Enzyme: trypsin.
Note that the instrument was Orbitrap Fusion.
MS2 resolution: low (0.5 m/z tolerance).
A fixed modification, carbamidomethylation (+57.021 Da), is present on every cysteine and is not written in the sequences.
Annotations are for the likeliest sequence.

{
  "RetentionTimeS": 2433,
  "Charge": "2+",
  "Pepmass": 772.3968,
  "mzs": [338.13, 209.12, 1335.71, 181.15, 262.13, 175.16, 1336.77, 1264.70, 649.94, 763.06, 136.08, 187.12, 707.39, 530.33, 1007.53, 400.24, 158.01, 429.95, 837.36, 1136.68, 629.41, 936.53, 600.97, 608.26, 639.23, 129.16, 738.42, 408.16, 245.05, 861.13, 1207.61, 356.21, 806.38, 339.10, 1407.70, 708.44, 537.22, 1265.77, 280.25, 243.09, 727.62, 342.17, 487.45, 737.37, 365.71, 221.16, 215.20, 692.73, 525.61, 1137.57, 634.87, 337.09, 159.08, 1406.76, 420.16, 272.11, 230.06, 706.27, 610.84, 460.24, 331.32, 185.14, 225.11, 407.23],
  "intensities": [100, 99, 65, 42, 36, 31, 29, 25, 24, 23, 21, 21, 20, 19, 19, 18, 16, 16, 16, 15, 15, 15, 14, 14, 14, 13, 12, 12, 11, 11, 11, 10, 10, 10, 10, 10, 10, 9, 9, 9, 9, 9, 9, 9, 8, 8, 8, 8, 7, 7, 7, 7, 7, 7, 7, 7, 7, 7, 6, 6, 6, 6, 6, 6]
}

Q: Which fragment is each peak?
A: 175.16: y1 +R | 338.13: y2 +Y | 639.23: y5 +SVD | 738.42: y6 +V | 837.36: y7 +V | 936.53: y8 +V | 1007.53: y9 +A | 1136.68: y10 +E | 1207.61: y11 +A | 1264.70: y12 +G | 1335.71: y13 +A | 1406.76: y14 +A | 209.12: b2 +HA | 280.25: b3 +A | 337.09: b4 +G | 408.16: b5 +A | 537.22: b6 +E | 608.26: b7 +A | 707.39: b8 +V | 806.38: b9 +V | 158.01: y1-NH3 | 262.13: b3-H2O | 181.15: a2 | 136.08: imm(Y) | 708.44: b8 M+1 | 1137.57: y10 M+1 | 1265.77: y12 M+1 | 1336.77: y13 M+1

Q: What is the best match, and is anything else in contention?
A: HAAGAEAVVVSVDYR
Match probability: 99%

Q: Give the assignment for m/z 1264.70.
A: That's y12 at m/z 1264.70, in other words the last 12 residues (GAEAVVVSVDYR), charge 1+.

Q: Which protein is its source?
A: Lipase LipH (MSMEI_2983, I7G175), residues 105 to 119 (shared; other genes: 1).